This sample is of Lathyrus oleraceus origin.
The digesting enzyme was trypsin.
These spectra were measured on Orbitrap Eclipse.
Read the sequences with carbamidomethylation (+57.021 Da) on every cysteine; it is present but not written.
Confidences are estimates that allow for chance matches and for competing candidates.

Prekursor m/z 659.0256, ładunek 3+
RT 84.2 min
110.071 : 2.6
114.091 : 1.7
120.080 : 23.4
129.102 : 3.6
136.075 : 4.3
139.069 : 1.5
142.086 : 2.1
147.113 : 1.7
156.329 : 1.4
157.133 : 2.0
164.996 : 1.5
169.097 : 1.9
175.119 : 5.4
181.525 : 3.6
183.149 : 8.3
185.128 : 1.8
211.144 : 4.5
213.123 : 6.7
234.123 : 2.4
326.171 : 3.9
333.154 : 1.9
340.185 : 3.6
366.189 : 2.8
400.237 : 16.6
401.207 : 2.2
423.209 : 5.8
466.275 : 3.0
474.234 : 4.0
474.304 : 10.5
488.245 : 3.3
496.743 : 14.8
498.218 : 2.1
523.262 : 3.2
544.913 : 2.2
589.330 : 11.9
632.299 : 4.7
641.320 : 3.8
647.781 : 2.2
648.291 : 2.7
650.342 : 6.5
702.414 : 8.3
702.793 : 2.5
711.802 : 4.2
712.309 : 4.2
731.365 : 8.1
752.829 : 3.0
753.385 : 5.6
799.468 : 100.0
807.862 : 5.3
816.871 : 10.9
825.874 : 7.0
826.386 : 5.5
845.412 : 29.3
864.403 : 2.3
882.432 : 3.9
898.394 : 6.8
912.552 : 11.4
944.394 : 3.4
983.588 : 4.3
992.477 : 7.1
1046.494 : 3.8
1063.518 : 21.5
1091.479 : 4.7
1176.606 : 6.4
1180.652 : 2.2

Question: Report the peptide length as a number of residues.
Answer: 20 residues.

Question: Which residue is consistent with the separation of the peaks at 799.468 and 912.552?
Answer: Subtraction gives 113.084, which matches the residue mass of leucine or isoleucine (L/I) (113.084).

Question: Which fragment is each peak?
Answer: y1 at 175.119, y4 at 474.304, y5 at 589.330, y6 at 702.414, y7 at 799.468, y7^2+ at 400.237, y8 at 912.552, y9 at 983.588, b6 at 488.245, b8 at 632.299, b9 at 731.365, b9^2+ at 366.189, b10 at 845.412, b10^2+ at 423.209, b11 at 992.477, b11^2+ at 496.743, b12 at 1063.518, b13 at 1176.606, b2-NH3 at 169.097, b12-NH3 at 1046.494, internal AI-CO at 157.133, internal IP-CO at 183.149, internal AI at 185.128, internal IP at 211.144, internal PID at 326.171, internal NFA at 333.154, F immonium at 120.080

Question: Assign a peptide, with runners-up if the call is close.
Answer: KGSGASSGVNFAIPIDSVIR - 99%

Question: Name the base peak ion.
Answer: m/z 799.468 corresponds to y7, i.e. the last 7 residues (PIDSVIR), charge 1+.

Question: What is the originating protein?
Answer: Protease Do-like 5 (KIW84_015113, A0A9D5BPN0, Pisum sativum), residues 276 to 295.